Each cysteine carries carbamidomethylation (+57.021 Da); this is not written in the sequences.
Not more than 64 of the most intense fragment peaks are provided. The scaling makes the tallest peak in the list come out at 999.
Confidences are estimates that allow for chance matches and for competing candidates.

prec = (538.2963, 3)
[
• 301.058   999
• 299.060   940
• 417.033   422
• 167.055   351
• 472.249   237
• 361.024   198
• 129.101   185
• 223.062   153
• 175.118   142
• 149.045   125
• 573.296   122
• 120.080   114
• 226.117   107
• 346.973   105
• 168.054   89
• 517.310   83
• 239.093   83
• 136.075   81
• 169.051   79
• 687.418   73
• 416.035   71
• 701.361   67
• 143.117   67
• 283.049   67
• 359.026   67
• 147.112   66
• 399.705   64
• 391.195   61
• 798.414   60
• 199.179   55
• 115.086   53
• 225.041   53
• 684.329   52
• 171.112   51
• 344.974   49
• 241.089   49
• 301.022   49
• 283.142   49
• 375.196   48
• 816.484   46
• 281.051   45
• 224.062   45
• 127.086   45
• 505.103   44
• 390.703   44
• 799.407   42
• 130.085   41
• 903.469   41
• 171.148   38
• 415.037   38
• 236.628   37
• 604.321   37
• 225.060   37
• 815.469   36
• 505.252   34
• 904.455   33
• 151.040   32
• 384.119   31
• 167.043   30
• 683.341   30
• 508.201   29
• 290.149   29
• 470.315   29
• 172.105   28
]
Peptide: KAAFVLGAGPQTPAER
Estimated confidence: 99%
Mods: none; Chemical formula: C72H117N21O21; Monoisotopic mass: 1611.8733 Da; Matched intensity: 20%; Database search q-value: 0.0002; Protein: Peptidase C14 caspase domain-containing protein (NITMOv2_3180, A0A0K2GFF4); Protein positions: 282-297; Protein's organism: Nitrospira moscoviensis
Fragment matches: 175.12 = y1+; 375.20 = y3+; 472.25 = y4+; 236.63 = y4++; 573.30 = y5+; 701.36 = y6+; 798.41 = y7+; 399.71 = y7++; 517.31 = b5+; 687.42 = b7+; 815.47 = b9+; 683.34 = y6-H2O+; 684.33 = y6-NH3+; 390.70 = y7-H2O++; 391.20 = y7-NH3++; 127.09 = b3-H2O++; 120.08 = imm F

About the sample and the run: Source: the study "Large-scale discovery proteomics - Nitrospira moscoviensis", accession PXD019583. The biological material was derived from Nitrospira moscoviensis. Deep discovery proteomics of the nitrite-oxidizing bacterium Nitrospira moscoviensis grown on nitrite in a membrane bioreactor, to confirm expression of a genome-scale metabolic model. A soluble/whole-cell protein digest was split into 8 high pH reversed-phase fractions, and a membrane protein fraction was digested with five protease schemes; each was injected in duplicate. The enzyme used for digestion was trypsin. Instrument for these spectra: Q Exactive.